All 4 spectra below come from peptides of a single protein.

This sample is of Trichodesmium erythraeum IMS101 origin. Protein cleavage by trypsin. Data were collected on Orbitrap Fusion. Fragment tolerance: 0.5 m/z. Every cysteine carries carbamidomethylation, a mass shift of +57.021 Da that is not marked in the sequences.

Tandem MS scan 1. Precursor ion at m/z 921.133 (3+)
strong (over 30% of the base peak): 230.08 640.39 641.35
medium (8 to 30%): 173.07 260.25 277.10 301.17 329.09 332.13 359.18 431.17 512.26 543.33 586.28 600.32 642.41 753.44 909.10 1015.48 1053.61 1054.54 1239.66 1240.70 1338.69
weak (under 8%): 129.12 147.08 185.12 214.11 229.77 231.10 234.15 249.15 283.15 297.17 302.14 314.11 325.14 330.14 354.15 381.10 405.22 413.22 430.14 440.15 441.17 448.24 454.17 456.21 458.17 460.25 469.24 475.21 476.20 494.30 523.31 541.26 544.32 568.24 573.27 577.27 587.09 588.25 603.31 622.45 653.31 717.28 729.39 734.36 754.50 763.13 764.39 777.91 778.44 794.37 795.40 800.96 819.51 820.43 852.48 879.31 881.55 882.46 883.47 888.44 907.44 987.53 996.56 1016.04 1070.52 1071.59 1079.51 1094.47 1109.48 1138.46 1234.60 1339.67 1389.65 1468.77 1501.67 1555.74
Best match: DGGVFEQGGVNFSEVWGDKLPPSVLK
Match confidence: almost certain, 99%
Labelled peaks: y6 (640.39) | b3 (230.08) | y6 isotope (641.35) | b4 (329.09) | a4 (301.17) | y10 (1053.61) | y11 (1239.66) | y7 (753.44) | y5 (543.33) | y19^2+ (1015.48) | y3 (359.18) | y12 (1338.69) | b2 (173.07) | y2 (260.25) | y16-H2O^3+ or y16-NH3^3+ (600.32) | b5 (476.20) | y12 isotope (1339.67) | a6 (577.27) | b5-H2O (458.17) | y1-H2O (129.12) | y8 (881.55) | a5 (448.24) | y13^2+ (734.36) | y14^2+ (777.91) | y9 (996.56) | y1 (147.08) | y6-H2O (622.45) | y7 isotope (754.50)

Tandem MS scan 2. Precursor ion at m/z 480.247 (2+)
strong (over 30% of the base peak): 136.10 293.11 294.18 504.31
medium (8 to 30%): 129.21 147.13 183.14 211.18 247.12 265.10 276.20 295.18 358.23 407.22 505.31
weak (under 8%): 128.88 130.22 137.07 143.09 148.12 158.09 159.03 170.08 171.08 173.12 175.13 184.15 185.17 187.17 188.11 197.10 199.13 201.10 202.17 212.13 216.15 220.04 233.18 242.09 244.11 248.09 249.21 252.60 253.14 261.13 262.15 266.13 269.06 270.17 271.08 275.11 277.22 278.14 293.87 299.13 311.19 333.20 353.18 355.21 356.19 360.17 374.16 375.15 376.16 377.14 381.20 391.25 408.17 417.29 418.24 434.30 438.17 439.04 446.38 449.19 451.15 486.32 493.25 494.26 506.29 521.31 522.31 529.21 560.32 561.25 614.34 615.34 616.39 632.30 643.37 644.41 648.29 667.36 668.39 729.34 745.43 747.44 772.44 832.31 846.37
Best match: EYYPIFK
Match confidence: almost certain, 99%
Labelled peaks: imm. Y (136.10) | y4 (504.31) | y2 (294.18) | b2 (293.11) | a2 (265.10) | y1 (147.13) | y4 isotope (505.31) | y2-H2O (276.20) | y1-H2O (129.21) | y3 (407.22) | y5 (667.36) | b5-H2O (648.29) | y5 isotope (668.39) | b2-H2O (275.11)

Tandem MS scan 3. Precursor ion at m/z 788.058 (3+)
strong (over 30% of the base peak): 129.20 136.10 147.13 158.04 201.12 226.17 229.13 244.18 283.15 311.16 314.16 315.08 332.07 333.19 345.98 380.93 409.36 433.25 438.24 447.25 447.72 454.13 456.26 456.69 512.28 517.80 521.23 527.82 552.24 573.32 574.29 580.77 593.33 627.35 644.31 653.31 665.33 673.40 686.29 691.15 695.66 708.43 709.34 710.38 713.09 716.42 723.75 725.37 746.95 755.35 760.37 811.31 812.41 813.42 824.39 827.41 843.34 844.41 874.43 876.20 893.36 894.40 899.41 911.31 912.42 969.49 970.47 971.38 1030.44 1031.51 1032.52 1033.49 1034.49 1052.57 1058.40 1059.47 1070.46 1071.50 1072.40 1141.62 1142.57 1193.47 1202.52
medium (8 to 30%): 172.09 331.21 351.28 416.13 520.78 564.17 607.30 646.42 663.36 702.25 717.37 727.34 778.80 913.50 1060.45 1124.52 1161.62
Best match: QRPEAAGNSFYATGTSMVLHPK
Match confidence: almost certain, 98%
Labelled peaks: b10 (1058.40) | imm. Y (136.10) | y10 (1070.46) | y9 (969.49) | y2 (244.18) | b7 (710.38) | y10 isotope (1071.50) | y8 (912.42) | b9 (911.31) | y9 isotope (970.47) | y1 (147.13) | y11 (1141.62) | b6 or y12^2+ (653.31) | y7 (811.31) | y5 (593.33) | y11 isotope (1142.57) | b8 (824.39) | b10-H2O^2+ (520.78) | y8 isotope (913.50) | y11-NH3 (1124.52) | b5-H2O (564.17)

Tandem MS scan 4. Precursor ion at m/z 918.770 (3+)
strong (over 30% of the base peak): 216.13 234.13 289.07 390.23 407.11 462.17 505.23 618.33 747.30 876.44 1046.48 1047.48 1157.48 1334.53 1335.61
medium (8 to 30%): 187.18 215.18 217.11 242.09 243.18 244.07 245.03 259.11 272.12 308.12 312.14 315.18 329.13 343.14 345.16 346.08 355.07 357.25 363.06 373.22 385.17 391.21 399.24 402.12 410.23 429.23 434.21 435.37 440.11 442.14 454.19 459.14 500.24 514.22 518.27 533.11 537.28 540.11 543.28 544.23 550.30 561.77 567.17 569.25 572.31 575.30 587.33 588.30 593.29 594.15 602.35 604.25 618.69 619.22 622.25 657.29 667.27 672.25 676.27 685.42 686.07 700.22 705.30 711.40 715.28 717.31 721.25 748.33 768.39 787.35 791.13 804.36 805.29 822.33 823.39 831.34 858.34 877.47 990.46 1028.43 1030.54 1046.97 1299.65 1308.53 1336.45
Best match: VSQFMQTLQDEICQGLEELDGVSK
Match confidence: almost certain, 99%
Labelled peaks: y2 (234.13) | y5 (505.23) | y8 (876.44) | y10 (1046.48) | y4 (390.23) | y6 (618.33) | y12 (1334.53) | y2-H2O (216.13) | b4 (462.17) | y7 (747.30) | y12 isotope (1335.61) | b3 (315.18) | b6 (721.25) | y8 isotope (877.47) | b5 (593.29) | b13^2+ (791.13) | b7-NH3 (805.29) | b7-H2O (804.36) | b7 (822.33) | b2 (187.18) | y4-NH3 (373.22) | a4 (434.21)

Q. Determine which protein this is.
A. Oxygen-dependent coproporphyrinogen-III oxidase (hemF, Q116P7).

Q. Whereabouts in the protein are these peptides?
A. VSQFMQTLQDEICQGLEELDGVSK (23-46), DGGVFEQGGVNFSEVWGDKLPPSVLK (67-92), QRPEAAGNSFYATGTSMVLHPK (93-114), EYYPIFK (169-175).

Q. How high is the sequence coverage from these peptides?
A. The coverage comes to 79 of 343 residues, or 23%.